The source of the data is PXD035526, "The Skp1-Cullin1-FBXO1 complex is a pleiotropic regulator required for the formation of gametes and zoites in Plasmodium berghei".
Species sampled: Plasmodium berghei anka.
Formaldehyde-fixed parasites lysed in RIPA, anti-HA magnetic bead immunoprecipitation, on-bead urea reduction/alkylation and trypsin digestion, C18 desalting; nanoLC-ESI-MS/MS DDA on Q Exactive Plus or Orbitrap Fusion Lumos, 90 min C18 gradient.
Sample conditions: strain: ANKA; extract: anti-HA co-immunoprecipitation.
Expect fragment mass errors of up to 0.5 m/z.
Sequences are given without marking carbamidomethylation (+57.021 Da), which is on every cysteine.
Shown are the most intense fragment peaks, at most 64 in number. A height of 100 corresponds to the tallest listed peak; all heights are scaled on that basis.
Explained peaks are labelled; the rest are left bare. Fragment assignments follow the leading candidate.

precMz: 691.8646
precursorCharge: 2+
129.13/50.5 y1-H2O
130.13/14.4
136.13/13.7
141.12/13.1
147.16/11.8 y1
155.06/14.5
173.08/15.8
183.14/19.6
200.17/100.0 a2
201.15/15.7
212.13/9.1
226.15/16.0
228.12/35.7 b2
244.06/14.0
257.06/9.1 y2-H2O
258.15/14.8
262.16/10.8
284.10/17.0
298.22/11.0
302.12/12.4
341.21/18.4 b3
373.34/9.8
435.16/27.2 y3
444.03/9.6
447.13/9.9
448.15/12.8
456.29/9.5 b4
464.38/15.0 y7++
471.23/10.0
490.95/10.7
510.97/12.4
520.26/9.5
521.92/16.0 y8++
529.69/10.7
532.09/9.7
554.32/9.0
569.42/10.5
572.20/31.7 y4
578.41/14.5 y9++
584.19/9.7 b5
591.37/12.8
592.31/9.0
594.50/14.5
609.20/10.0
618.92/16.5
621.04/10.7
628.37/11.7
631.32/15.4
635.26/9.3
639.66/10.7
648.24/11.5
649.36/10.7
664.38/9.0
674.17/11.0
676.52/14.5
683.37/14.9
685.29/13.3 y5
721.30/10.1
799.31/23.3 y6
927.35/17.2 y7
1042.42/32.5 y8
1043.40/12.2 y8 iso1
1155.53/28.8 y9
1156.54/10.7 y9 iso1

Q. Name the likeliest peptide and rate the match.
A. NLLDKNIHCQK (near certain, 99%)

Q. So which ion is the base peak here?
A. The peak at m/z 200.17 is the ion a2, which here means the first 2 residues (NL), charge 1+, minus CO.

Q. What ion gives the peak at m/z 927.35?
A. m/z 927.35 is assigned as y7, that is, the last 7 residues (KNIHCQK), charge 1+.

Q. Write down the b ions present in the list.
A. b2, b3, b4 and b5.

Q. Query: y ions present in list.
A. y1, y3, y4, y5, y6, y7, y8 and y9.